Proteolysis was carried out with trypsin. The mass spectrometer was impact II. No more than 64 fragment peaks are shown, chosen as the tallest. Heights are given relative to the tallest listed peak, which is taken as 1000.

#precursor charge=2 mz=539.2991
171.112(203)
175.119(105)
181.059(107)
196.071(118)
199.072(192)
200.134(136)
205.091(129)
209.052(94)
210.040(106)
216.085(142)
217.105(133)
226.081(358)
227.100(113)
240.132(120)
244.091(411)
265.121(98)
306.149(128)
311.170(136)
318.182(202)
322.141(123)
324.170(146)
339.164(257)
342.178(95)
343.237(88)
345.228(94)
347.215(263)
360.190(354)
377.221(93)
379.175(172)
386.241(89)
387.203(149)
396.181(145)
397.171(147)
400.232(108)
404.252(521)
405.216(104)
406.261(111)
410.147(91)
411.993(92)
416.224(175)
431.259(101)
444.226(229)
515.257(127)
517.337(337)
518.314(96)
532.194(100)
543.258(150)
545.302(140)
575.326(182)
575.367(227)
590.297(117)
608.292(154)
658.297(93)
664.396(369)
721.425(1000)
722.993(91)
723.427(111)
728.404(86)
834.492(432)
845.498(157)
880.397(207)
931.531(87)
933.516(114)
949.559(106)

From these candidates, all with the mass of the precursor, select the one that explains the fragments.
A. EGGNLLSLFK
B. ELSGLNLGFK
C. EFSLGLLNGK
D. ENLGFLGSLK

D: ENLGFLGSLK. Series b and y, matched ions: 1 for A, 0 for B, 2 for C and 5 for D.

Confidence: 0.99
Assignments: y4 (404.252), y5 (517.337), y6 (664.396), y7 (721.425), b2 (244.091), y4-H2O (386.241), y9-NH3 (931.531), b2-H2O (226.081), b3-H2O (339.164), b4-H2O (396.181), b4-NH3 (397.171), b5-H2O (543.258), int. LGF (318.182), int. FLGS (405.216)